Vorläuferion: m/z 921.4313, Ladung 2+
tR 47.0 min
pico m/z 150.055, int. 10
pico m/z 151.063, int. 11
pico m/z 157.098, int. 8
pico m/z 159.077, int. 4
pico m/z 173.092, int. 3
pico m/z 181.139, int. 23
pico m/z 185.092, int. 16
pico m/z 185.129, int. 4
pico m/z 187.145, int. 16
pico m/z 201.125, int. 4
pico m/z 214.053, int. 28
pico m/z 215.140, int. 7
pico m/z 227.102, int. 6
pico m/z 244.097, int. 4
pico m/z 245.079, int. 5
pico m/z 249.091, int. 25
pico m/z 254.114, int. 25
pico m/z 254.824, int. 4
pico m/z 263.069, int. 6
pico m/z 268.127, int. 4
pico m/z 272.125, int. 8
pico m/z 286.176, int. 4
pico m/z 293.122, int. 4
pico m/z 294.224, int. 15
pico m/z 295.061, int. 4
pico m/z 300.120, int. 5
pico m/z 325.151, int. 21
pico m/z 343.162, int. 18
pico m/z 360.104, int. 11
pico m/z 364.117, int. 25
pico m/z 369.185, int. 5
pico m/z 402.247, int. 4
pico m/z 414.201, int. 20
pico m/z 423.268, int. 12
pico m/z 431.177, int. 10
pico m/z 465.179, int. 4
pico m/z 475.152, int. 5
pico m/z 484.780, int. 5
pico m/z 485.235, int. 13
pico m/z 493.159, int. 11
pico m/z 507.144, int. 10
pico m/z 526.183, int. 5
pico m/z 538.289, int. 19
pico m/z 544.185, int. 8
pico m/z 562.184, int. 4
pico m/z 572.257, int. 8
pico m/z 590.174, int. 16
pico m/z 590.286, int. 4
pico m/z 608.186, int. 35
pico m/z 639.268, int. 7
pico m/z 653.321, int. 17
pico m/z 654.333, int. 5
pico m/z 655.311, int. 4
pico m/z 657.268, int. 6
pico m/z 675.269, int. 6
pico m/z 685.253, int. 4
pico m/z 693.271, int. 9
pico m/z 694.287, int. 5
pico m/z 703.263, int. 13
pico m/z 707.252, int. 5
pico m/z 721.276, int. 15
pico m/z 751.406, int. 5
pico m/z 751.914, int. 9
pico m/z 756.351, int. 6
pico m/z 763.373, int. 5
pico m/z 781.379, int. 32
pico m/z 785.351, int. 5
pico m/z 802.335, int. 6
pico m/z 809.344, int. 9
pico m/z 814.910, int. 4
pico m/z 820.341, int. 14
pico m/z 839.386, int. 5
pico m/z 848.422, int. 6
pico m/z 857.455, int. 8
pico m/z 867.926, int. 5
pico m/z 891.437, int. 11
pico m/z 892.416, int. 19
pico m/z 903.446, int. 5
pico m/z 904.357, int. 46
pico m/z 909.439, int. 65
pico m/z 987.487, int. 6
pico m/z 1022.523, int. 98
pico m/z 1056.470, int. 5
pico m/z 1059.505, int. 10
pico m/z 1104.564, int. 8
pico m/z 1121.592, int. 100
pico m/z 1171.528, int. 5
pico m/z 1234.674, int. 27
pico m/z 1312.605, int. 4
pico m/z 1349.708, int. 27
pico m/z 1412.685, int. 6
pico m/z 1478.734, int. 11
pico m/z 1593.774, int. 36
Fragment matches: 181.14 = y1 | 294.22 = y2 | 423.27 = y3 | 538.29 = y4 | 653.32 = y5 | 781.38 = y6 | 909.44 = y7 | 1022.52 = y8 | 1121.59 = y9 | 1234.67 = y10 | 1349.71 = y11 | 1478.73 = y12 | 1593.77 = y13 | 249.09 = b2 | 364.12 = b3 | 493.16 = b4 | 608.19 = b5 | 721.28 = b6 | 820.34 = b7 | 763.37 = y6-H2O | 892.42 = y7-NH3 | 1104.56 = y9-NH3 | 185.09 = b2-CH4SO | 300.12 = b3-CH4SO | 475.15 = b4-H2O | 590.17 = b5-H2O | 703.26 = b6-H2O | 802.34 = b7-H2O | 1171.53 = b10-H2O | 245.08 = internal DE | 263.07 = internal M[Oxidation]D | 360.10 = internal DED | 485.24 = internal IQQD | 507.14 = internal M[Oxidation]DED
Call: TM[Oxidation]DEDIVIQQDDEIR[Label:13C(6)]
Confidence: 0.99
Chemical formula: C68[13C]6H122N20O32S
Theoretical neutral mass: 1840.8456 Da
Mass error: +1.3 ppm
Intensity explained: 61%
Bonds covered: 13 of 14
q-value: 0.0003
Source protein: DNA-directed RNA polymerase II subunit RPB7 (POLR2G, P62487)
Organism: Homo sapiens

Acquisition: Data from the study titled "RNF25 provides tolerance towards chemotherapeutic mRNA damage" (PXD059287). The sample comes from Homo sapiens. Sample conditions: strain: HAP1; material: cells; dose: 5 µM; time: 4 hours; extract: diGly (ubiquitin remnant) peptide enrichment. Digestion enzyme: trypsin. For these measurements the instrument was Q Exactive Plus and fragmentation was done by HCD.